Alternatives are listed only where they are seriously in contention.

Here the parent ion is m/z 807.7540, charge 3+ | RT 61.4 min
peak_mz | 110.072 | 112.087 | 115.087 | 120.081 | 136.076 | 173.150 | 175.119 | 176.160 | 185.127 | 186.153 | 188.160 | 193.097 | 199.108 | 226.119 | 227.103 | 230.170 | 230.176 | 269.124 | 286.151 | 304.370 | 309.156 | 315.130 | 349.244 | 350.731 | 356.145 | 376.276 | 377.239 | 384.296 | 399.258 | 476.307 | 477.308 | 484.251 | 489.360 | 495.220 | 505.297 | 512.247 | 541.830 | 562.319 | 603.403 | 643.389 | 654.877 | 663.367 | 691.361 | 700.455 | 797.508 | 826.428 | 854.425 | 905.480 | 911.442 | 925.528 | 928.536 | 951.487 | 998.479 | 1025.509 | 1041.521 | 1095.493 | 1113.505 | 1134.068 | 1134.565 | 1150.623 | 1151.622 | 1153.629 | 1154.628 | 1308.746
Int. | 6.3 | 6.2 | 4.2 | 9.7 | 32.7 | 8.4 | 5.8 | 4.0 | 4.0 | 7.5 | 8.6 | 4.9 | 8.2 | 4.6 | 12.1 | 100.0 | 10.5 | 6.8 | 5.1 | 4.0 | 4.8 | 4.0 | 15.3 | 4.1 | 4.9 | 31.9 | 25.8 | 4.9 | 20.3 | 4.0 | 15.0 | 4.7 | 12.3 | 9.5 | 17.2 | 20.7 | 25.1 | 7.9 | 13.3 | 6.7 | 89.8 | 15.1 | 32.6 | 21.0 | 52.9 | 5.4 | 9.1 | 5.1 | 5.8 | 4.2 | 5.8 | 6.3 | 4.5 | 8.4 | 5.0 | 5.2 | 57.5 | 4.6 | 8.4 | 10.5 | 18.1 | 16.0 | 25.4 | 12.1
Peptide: (+229.16)-FQGEYGSDPEERPPNLK(+229.16) 99%
Formula: C102[13C]8H167N25[15N]2O34; Calculated monoisotopic mass: 2420.2378 Da; Mass error: +1.0 ppm; Intensity explained: 76%; Cleavages seen: 15 of 16; Protein match: U3 small nucleolar RNA-associated protein 25 homolog (UTP25, Q68CQ4); Organism: Homo sapiens
Ions assigned:
- imm. R-NH3, 112.09
- imm. F, 120.08
- imm. Y, 136.08
- int. PE-CO, 199.11
- int. PE, 227.10
- cleaved tag, 230.17
- int. ER, 286.15
- int. PPN, 309.16
- int. QGE, 315.13
- a1, 349.24
- y4++, 350.73
- int. PEE, 356.15
- y1, 376.28
- b1, 377.24
- y5++, 399.26
- y6++, 477.31
- y2, 489.36
- b2, 505.30
- int. PEER, 512.25
- y7++, 541.83
- b3, 562.32
- y3, 603.40
- y9++, 654.88
- a4, 663.37
- b4, 691.36
- y4, 700.46
- y5, 797.51
- a5, 826.43
- b5, 854.43
- b6, 911.44
- b7, 998.48
- b8-H2O, 1095.49
- b8, 1113.51
- y9, 1308.75

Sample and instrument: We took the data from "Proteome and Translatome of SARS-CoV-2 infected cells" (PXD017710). The sample was sourced from Homo sapiens. Sample details: run type: fraction series; material: cells; fraction: 3. The protease here was trypsin. Instrument and fragmentation method: Q Exactive HF, HCD.